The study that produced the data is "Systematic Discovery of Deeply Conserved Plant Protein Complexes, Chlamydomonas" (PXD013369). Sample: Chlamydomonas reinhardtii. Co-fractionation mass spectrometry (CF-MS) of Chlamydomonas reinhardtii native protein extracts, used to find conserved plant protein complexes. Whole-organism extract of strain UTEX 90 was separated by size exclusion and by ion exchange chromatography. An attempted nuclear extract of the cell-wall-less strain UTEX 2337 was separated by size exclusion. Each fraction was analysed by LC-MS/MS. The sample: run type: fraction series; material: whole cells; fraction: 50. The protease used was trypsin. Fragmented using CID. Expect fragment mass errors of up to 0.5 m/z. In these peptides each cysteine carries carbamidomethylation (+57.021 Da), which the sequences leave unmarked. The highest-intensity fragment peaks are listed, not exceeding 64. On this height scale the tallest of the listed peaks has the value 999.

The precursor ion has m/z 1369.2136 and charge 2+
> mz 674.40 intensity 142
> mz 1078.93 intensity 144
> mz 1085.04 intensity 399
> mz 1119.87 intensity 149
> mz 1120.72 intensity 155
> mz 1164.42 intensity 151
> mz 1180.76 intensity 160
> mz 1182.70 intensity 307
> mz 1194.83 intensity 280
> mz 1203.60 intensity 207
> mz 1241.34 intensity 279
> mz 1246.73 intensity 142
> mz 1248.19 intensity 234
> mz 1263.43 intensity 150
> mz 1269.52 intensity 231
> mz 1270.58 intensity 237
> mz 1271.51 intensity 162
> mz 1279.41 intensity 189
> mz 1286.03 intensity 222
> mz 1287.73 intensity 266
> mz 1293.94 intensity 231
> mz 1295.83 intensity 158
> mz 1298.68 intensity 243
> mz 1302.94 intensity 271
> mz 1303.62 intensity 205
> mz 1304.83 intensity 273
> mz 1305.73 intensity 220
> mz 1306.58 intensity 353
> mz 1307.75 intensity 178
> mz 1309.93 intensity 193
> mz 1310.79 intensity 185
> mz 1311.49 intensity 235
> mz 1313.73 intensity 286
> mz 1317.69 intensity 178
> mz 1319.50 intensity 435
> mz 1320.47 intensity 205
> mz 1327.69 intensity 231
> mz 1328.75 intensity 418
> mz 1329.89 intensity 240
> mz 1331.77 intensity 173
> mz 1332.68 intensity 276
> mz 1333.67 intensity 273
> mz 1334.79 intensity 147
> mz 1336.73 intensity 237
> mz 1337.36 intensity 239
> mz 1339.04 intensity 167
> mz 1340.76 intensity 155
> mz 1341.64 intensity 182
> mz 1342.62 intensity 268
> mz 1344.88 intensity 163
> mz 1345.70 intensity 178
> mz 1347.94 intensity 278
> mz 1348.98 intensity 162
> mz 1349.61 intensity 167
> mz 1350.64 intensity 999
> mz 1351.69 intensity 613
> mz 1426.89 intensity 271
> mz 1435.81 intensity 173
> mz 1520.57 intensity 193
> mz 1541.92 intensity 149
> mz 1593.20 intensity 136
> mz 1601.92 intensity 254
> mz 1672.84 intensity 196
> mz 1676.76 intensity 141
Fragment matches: y12 1328.75, y22^2+ 1085.04, y25-H2O^2+ 1182.70, y15 1601.92, y12 iso1 1329.89, y16 1672.84, y23^2+ 1120.72, y6 674.40
Interpretation: AAAAAAAAPAAGTVASGEPTEVVELGSNKR, 60%
Neutral mass: 2736.413 Da